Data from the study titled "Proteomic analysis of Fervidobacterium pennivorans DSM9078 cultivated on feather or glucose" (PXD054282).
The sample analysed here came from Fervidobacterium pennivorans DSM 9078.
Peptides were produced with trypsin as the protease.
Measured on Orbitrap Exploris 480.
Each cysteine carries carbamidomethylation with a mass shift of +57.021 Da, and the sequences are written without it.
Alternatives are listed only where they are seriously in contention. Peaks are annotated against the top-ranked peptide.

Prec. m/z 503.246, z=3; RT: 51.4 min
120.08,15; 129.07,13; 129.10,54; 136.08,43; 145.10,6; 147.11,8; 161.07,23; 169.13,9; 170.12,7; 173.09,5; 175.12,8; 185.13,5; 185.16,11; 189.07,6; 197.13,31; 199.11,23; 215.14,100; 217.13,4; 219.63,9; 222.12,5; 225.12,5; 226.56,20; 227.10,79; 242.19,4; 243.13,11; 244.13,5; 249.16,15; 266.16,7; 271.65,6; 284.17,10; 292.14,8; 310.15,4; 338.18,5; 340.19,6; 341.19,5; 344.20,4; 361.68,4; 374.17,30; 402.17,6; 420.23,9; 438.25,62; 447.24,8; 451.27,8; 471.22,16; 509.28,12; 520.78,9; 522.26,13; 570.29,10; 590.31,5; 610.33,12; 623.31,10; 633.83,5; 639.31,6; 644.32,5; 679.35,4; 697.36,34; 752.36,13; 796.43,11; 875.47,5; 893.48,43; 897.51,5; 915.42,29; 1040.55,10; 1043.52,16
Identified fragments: 136.08: Y immonium; 915.42: y7; 161.07: a2; 1043.52: y8; 522.26: y8++; 752.36: y6; 623.31: y5; 570.29: y9-NH3++; 175.12: y1; 451.27: y3; 189.07: b2; 338.18: y2
Possible sequences:
* GMYIKYEGDIYR (99%)
PTMs: none; Theoretical neutral mass: 1506.7177 Da; Matched intensity: 19%; Protein match: Elongation factor P (efp, H9UAD0); Residues whose order the peaks leave open: G1-M2, Y3-I4, G8-D9
Probably mixed in: EIPEFPVSTAPGHK [z=3] - 147.11: y1; 243.13: b2; 284.17: y2; 340.19: b3; 341.19: y3; 438.25: y4; 509.28: y5; 610.33: y6; 697.36: y7; 796.43: y8; 893.48: y9; 1040.55: y10